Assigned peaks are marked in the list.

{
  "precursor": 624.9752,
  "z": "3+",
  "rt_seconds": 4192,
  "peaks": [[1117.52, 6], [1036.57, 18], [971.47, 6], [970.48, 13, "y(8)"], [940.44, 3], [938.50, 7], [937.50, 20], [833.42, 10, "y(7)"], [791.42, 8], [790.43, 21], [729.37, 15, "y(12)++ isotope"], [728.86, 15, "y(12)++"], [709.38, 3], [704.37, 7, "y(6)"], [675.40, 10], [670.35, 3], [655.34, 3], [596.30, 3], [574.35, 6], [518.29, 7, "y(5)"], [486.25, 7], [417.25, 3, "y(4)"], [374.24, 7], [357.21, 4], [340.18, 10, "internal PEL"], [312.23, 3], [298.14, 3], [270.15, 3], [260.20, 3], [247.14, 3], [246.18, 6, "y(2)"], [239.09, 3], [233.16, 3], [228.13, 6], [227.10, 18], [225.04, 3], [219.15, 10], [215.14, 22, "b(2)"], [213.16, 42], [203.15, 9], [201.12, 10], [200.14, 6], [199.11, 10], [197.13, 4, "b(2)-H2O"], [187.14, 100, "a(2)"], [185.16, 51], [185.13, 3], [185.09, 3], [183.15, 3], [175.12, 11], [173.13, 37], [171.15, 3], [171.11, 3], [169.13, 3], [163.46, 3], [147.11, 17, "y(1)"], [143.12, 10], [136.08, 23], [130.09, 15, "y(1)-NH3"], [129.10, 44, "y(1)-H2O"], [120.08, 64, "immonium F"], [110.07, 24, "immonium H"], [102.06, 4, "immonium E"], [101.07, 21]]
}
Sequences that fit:
* TLSDPELFHEWTGNVK - 0.99
Modifications: none | Molecular formula: C85H125N21O27 | Precursor error: -0.9 ppm | Matched intensity: 46% | Bond coverage: 9 of 15 | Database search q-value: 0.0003 | Residues whose order the peaks leave open: T1-L2, S3-D4, P5-F8, G13-N14

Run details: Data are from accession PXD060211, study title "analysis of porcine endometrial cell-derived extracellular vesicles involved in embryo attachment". The sample under study is from Sus scrofa domesticus. Proteins were subjected to digestion with trypsin. What were the spectra measured on? Q Exactive.